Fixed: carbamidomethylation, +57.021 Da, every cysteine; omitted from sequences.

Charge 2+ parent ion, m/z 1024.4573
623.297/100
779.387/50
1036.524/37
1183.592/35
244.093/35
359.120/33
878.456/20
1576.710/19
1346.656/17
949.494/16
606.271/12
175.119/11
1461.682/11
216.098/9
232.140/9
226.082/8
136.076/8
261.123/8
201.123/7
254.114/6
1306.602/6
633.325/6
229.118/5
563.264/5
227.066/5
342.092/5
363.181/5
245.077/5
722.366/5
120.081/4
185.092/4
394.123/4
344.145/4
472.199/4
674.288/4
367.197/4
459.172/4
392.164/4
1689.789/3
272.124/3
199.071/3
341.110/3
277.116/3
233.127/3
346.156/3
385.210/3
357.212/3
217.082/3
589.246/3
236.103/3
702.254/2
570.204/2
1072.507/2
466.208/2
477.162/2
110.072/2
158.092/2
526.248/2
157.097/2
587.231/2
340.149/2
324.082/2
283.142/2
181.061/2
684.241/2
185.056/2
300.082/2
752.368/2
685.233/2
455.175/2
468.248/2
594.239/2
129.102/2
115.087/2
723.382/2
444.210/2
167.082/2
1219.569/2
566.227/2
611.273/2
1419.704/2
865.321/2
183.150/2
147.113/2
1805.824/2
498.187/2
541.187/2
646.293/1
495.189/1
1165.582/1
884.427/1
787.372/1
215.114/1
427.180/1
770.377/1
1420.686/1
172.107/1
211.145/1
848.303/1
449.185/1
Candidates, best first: {"NEDIDDYFSAVGVPYMGR": 0.99}
Chemical formula: C90H130N22O31S | Monoisotopic mass: 2046.8993 Da | Share of listed intensity explained: 83% | Bonds covered: 16 of 17 | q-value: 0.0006 | Neutral mass: 2046.900 Da | Residues whose order the peaks leave open: N1-E2
Fragment annotation: {"immonium F": 120.08, "int. VG-CO": 129.10, "immonium Y": 136.08, "int. VG": 157.10, "y1-NH3": 158.09, "y1": 175.12, "int. DI-CO": 201.12, "y2-NH3": 215.11, "a2": 216.10, "int. ED-CO": 217.08, "b2-H2O": 226.08, "b2-NH3": 227.07, "int. DI": 229.12, "y2": 232.14, "int. PY-CO": 233.13, "b2": 244.09, "int. ED": 245.08, "int. PY": 261.12, "b3-H2O": 341.11, "b3-NH3": 342.09, "int. DID": 344.15, "y3-NH3": 346.16, "b3": 359.12, "y3": 363.18, "int. PYM": 392.16, "int. DDY": 394.12, "a4": 444.21, "int. PYMG": 449.19, "b4-NH3": 455.18, "int. DIDD": 459.17, "b4": 472.20, "y4": 526.25, "b5-NH3": 570.20, "b5": 587.23, "y5-NH3": 606.27, "y5": 623.30, "b6-H2O": 684.24, "b6-NH3": 685.23, "b6": 702.25, "y6": 722.37, "y7": 779.39, "b7-NH3": 848.30, "b7": 865.32, "y8": 878.46, "y9": 949.49, "y10": 1036.52, "y11-H2O": 1165.58, "y11": 1183.59, "y12": 1346.66, "y13": 1461.68, "y14": 1576.71, "y15": 1689.79}

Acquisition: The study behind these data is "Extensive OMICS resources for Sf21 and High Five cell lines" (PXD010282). Species in the dataset: Spodoptera frugiperda and Trichoplusia ni. The sample: strain: Sf21; material: cells; extract: tryptic peptides, high pH reversed-phase prefractionated; method: MaxQuant Andromeda peak list, HCD FTMS. Proteins were cut into peptides with trypsin. Processing: isotope clusters collapsed and converted to charge 1; other peaks left as measured.